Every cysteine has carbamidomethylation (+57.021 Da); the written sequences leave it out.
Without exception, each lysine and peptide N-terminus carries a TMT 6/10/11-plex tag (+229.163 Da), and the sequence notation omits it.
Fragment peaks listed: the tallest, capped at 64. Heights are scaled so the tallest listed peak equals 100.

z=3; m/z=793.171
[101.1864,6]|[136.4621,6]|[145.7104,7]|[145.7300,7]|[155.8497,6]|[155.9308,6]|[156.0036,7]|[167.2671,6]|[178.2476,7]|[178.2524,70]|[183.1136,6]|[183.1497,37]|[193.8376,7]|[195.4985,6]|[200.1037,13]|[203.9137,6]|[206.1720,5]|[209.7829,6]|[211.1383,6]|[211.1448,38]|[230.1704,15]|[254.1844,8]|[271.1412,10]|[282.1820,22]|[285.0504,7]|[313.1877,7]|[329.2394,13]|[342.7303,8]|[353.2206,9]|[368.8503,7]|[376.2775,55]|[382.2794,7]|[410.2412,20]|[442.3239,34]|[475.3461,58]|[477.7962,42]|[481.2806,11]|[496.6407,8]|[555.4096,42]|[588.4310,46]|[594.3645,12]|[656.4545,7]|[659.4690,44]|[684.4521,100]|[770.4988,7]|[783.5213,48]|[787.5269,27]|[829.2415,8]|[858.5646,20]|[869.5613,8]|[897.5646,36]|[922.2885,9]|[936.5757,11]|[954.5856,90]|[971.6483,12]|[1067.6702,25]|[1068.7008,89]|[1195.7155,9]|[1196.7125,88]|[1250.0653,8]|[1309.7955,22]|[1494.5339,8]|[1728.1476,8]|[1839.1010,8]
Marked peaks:
y1 376.2775
y2 475.3461
y3 588.4310
y4 659.4690
y5 787.5269
y6 858.5646
y7 971.6483
y8 1068.7008
b1 329.2394
b2 442.3239
b3 555.4096
b4 684.4521
b5 783.5213
b6 897.5646
b7 954.5856
b8 1067.6702
b9 1196.7125
b10 1309.7955
y5-NH3 770.4988
b7-H2O 936.5757
a4 656.4545
int(IP-CO) 183.1497
int(AQ) 200.1037
int(IP) 211.1448
int(VNG) 271.1412
int(PLA) 282.1820
int(LAQ) 313.1877
int(PLAQ) 410.2412
int(PLAQA) 481.2806
int(PLAQAL) 594.3645
cleaved tag 230.1704
Putative peptide: VLIEVNGLEIPLAQALVK
Match confidence: 99%
Mods: only the fixed ones | Molecular formula: C105[13C]8H195N23[15N]2O29 | Calculated mass: 2376.4762 Da | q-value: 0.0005 | Precursor neutral mass: 2376.491 Da | Residues the ladder does not order: none

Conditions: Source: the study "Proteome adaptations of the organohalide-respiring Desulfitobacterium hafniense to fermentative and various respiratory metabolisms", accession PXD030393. The specimen is from Desulfitobacterium hafniense DCB-2. Recorded for this sample: strain: DCB-2; material: cells; extract: OFF-Gel peptide fraction; fraction: 02. Protease for the digest: trypsin. How were the spectra acquired? On Orbitrap Fusion Lumos, using HCD.